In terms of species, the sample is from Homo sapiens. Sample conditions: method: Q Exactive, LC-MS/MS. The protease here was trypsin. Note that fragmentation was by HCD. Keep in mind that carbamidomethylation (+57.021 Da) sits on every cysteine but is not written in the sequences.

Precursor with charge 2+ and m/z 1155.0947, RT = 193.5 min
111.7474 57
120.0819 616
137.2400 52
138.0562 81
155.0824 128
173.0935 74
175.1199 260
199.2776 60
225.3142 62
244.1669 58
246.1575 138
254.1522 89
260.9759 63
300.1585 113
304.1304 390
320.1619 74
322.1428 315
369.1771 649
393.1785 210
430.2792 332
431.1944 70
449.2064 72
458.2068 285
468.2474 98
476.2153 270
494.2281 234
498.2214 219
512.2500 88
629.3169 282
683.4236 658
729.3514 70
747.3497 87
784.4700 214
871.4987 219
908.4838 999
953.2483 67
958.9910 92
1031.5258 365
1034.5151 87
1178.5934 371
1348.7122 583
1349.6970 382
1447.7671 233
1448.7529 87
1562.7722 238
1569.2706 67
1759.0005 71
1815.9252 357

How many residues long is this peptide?
The peptide has 23 residues.

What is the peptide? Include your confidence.
SSFATPGVN(+0.98)VGLFCSTPGVALAR
Reliability: almost certain, 99%

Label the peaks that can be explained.
175.1199  y1 +R
246.1575  y2 +A
430.2792  y4 +AL
683.4236  y7 +PGV
784.4700  y8 +T
871.4987  y9 +S
1031.5258  y10 +C
1178.5934  y11 +F
1348.7122  y13 +GL
1447.7671  y14 +V
1562.7722  y15 +N(+0.98)
1815.9252  y18 +PGV
908.4838  y18++
958.9910  y19++ +T
322.1428  b3 +SSF
393.1785  b4 +A
494.2281  b5 +T
304.1304  b3-H2O
476.2153  b5-H2O
729.3514  b8-H2O
155.0824  internal PG
173.0935  internal AT
254.1522  internal PGV
320.1619  internal FAT
369.1771  internal PGVN(+0.98)
468.2474  internal PGVN(+0.98)V
120.0819  Imm-F

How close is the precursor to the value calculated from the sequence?
The computed m/z is 1155.0834; the error is therefore +9.8 ppm.

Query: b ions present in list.
b3, b4 and b5.

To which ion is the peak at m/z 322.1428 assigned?
The peak at m/z 322.1428 belongs to b3, i.e. the first 3 residues (SSF), charge 1+.

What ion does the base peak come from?
That's y18++ at m/z 908.4838, in other words the last 18 residues (PGVNVGLFCSTPGVALAR), charge 2+.